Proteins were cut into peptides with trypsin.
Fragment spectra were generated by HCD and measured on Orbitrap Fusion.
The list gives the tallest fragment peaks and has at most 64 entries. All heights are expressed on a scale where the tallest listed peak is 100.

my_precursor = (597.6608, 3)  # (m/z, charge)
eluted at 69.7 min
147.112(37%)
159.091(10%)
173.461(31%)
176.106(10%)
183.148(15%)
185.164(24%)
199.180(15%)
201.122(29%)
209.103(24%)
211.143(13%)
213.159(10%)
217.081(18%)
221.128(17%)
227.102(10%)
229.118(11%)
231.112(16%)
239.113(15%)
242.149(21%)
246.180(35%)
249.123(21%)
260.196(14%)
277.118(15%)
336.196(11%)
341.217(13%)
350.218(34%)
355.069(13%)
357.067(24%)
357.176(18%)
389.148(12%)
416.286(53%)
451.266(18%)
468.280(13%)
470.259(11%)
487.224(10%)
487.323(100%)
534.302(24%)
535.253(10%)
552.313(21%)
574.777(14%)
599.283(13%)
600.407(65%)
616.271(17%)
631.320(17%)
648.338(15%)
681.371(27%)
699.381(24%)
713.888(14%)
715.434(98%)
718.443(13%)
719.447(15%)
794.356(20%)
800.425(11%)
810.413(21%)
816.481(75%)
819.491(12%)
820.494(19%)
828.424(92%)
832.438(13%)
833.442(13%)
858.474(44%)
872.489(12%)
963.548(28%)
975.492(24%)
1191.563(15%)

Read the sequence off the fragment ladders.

Since the precursor at m/z 597.6608 has charge 3+, its neutral mass is 1789.961 Da.

y series read C-terminus first; origin at water plus a proton (19.018):
y1 147.112: +128.094 = K
y2 246.180: +99.068 = V
y4 416.286: +170.106 = a gap consistent with A + V, or G + L/I
y5 487.323: +71.037 = A
y6 600.407: +113.084 = L/I
y7 715.434: +115.027 = D
y8 816.481: +101.047 = T
y9 963.548: +147.067 = F
From the last y ion up to MH+: 827.42 = unidentified residues

We read the b series from the N-terminus, starting from a proton (1.007):
b2 213.159: +212.152 = a gap consistent with L/I + V
b3 350.218: +137.059 = H
b4 451.266: +101.048 = T
b5 552.313: +101.047 = T
b6 699.381: +147.068 = F
b7 828.424: +129.043 = E
b8 975.492: +147.068 = F
b10 1191.563: +216.071 = a gap consistent with D + T, or E + S

Reading, N- to C-terminus: <212.152>HTTFEFTDLA<170.106>VK (unresolved stretches are given as masses). L = Leu or Ile.

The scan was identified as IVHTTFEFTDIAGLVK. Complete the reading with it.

IV accounts for the 212.152 gap (calc. 212.152).
GL accounts for the 170.106 gap (calc. 170.106).
Whole peptide: calculated 1789.961 Da, measured 1789.961.

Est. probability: 0.99
Peak identities:
y1 +K: 147.112
y2 +V: 246.180
y4 +GL: 416.286
y5 +A: 487.323
y6 +I: 600.407
y7 +D: 715.434
y8 +T: 816.481
y9 +F: 963.548
b2 +IV: 213.159
b3 +H: 350.218
b4 +T: 451.266
b5 +T: 552.313
b6 +F: 699.381
b7 +E: 828.424
b8 +F: 975.492
b10 +TD: 1191.563
b5-H2O: 534.302
b6-H2O: 681.371
b7-H2O: 810.413
a2: 185.164
a7: 800.425
int DI-CO: 201.122
int TD: 217.081
int TF-CO: 221.128
int DI: 229.118
int TF-H2O: 231.112
int HT: 239.113
int IAG: 242.149
int TF: 249.123
int FE: 277.118
int AGLV: 341.217
int DIAG: 357.176